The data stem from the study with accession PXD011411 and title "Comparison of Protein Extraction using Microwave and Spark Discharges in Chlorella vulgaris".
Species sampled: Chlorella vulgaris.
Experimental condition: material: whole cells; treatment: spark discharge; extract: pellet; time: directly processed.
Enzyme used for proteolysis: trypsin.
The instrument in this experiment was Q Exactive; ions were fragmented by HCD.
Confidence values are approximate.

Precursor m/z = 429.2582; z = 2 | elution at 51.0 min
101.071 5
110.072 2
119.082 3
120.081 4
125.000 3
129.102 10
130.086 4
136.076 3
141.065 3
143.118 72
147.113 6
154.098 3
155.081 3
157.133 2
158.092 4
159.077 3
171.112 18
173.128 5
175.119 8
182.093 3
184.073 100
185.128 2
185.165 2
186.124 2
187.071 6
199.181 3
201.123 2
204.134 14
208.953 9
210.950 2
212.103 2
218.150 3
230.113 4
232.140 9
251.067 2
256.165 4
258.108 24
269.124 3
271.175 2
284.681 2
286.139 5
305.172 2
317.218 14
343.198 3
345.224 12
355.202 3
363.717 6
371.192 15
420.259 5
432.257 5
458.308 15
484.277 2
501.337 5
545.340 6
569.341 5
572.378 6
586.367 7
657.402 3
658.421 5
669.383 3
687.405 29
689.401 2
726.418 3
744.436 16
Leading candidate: AVDAALLGK
Posterior probability: 99%
Molecular formula: C38H68N10O12 | Mass error: +0.0 ppm | Backbone bonds with an ion: 6 of 8 | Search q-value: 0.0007 | Protein: 60S ribosomal protein L6 (D9Q98_002847, A0A9D4TUH9) | Taxon: Chlorella vulgaris | Neutral mass: 856.502 Da
Marked peaks: 147.113: y1, 204.134: y2, 317.218: y3, 501.337: y5, 572.378: y6, 687.405: y7, 171.112: b2, 286.139: b3, 129.102: y1-H2O, 130.086: y1-NH3, 186.124: y2-H2O, 143.118: a2, 256.165: internal AAL, 258.108: internal DAA, 371.192: internal DAAL